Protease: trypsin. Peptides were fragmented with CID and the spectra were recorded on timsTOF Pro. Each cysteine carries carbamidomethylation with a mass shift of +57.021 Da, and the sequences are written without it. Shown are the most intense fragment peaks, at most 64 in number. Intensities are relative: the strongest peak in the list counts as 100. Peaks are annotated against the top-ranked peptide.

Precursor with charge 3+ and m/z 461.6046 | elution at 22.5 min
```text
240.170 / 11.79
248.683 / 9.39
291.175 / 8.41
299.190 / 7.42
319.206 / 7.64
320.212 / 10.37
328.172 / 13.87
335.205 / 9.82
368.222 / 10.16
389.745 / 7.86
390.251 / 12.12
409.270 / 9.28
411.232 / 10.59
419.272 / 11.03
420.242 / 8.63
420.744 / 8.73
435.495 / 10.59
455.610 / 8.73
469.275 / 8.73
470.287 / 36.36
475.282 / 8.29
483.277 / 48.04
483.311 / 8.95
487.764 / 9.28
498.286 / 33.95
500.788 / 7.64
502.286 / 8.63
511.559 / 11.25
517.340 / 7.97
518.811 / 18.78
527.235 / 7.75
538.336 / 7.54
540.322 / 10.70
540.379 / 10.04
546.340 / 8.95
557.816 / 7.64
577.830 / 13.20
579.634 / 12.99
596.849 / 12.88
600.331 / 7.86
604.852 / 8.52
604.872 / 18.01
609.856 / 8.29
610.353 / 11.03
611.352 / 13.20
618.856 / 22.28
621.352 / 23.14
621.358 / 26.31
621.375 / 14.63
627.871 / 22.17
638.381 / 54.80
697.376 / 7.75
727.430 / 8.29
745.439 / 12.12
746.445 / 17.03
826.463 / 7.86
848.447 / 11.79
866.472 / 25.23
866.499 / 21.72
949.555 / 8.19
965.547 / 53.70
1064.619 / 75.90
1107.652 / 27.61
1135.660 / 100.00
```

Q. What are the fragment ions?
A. 319.21 (y3+); 517.34 (y5+); 745.44 (y7+); 638.38 (b5+); 368.22 (b6++); 866.47 (b7+); 965.55 (b8+); 483.28 (b8++); 1064.62 (b9+); 1135.66 (b10+); 618.86 (b11++); 727.43 (y7-H2O+); 409.27 (b3-NH3+); 621.35 (b5-NH3+); 609.86 (b11-H2O++); 1107.65 (a10+); 455.61 (prec-H2O+++); 328.17 (int(PMV)); 610.35 (b11-H2O++ isotope)

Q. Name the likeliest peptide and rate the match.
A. LRRPDPMVVATK - 0.99

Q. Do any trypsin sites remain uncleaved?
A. 1, C-terminal to R2.

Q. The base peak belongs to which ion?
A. m/z 1135.660: b10+, the first 10 residues (LRRPDPMVVA), charge 1+.

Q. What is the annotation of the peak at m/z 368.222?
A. That's b6++ at m/z 368.222, in other words the first 6 residues (LRRPDP), charge 2+.